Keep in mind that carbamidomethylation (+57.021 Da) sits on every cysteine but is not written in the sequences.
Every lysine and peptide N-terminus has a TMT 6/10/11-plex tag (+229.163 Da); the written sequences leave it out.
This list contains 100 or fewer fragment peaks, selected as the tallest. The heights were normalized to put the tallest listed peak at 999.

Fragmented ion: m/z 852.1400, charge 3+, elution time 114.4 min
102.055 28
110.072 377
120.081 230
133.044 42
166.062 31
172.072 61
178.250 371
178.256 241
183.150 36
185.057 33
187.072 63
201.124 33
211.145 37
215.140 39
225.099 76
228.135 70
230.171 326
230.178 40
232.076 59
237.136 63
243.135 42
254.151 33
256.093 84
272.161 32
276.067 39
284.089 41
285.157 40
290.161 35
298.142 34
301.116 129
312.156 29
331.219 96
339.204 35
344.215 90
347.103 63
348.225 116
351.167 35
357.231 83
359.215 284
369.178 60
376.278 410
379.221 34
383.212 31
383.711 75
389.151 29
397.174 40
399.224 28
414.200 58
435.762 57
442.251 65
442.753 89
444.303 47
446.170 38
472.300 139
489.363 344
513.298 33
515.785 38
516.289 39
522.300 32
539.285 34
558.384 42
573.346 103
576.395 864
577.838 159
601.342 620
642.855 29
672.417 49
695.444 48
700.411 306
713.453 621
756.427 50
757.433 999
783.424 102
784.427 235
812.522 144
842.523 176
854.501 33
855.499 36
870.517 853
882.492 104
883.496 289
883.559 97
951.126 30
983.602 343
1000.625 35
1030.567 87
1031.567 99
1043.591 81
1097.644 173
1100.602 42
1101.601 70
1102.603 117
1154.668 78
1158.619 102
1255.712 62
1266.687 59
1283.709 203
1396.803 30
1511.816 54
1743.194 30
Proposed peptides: {"ELEVGLLNGEIDCAVHSLK": 0.99}
PTMs: only the fixed ones | Calculated monoisotopic mass: 2553.3878 Da | Error: +4.0 ppm | Intensity explained: 72% | Bonds covered: 18 of 18 | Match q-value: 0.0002 | Source protein: Porphobilinogen deaminase (hemC, B8G2M2) | Organism: Desulfitobacterium hafniense | Residues whose order the peaks leave open: none
Matched peaks:
376.278	y1
489.363	y2
576.395	y3
713.453	y4
357.231	y4(2+)
812.522	y5
883.559	y6
1043.591	y7
522.300	y7(2+)
1158.619	y8
359.215	b1
472.300	b2
601.342	b3
700.411	b4
757.433	b5
870.517	b6
983.602	b7
1097.644	b8
1154.668	b9
1283.709	b10
1396.803	b11
1511.816	b12
558.384	y3-18
695.444	y4-18
348.225	y4-18(2+)
513.298	y7-18(2+)
1266.687	b10-17
331.219	a1
444.303	a2
573.346	a3
672.417	a4
842.523	a6
1255.712	a10
172.072	int(NG)
187.072	int(GE)
201.124	int(SL)
215.140	int(LE-28)
225.099	int(HS)
228.135	int(LN)
232.076	int(CA)
237.136	int(VH)
243.135	int(LE)
276.067	int(DC)
285.157	int(LNG)
301.116	int(NGE)
347.103	int(DCA)
389.151	int(IDC)
399.224	int(LEVG)
414.200	int(LNGE)
446.170	int(DCAV)
102.055	immonium E
110.072	immonium H
133.044	immonium C(cam)
230.171	cleaved tag

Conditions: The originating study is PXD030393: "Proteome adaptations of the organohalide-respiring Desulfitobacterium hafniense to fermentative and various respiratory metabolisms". The sample was sourced from Desulfitobacterium hafniense DCB-2. Experimental condition: strain: DCB-2; material: cells; extract: OFF-Gel peptide fraction; fraction: 02. The protease here was trypsin. Data were collected with HCD fragmentation on Orbitrap Fusion Lumos.